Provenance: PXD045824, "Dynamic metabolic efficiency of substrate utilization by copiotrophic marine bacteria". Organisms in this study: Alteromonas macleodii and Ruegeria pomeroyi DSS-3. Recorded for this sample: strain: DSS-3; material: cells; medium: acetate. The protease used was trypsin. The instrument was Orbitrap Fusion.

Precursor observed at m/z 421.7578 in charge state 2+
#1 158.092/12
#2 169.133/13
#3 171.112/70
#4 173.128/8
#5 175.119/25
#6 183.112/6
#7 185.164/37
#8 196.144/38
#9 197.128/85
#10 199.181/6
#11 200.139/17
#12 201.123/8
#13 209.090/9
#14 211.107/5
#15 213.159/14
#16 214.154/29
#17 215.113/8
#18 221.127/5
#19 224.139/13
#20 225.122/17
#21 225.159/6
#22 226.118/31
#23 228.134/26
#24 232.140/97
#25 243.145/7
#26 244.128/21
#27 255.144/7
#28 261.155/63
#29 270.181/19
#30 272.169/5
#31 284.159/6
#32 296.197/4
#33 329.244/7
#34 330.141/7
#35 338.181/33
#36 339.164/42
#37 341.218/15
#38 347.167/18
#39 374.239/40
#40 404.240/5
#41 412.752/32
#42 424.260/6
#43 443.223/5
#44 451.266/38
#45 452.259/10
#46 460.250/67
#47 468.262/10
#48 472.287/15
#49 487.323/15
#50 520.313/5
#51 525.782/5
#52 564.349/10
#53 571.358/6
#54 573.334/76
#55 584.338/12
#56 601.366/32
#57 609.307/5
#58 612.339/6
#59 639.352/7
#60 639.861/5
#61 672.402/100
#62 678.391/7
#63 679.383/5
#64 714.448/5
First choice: AVVILDGR (highly likely, 90%)
Modified residues: none; Formula: C37H67N11O11; Precursor mass error: -1.3 ppm; Intensity explained: 39%; Backbone bonds with an ion: 6 of 7; Stretches of unproven order: A1-V2
Fragment matches: y1-NH3 at 158.092 | b2 at 171.112 | y1 at 175.119 | y2-NH3 at 215.113 | y2 at 232.140 | b3 at 270.181 | y3-NH3 at 330.141 | y3 at 347.167 | precursor-H2O^2 at 412.752 | y4-NH3 at 443.223 | y4 at 460.250 | y5 at 573.334 | y6 at 672.402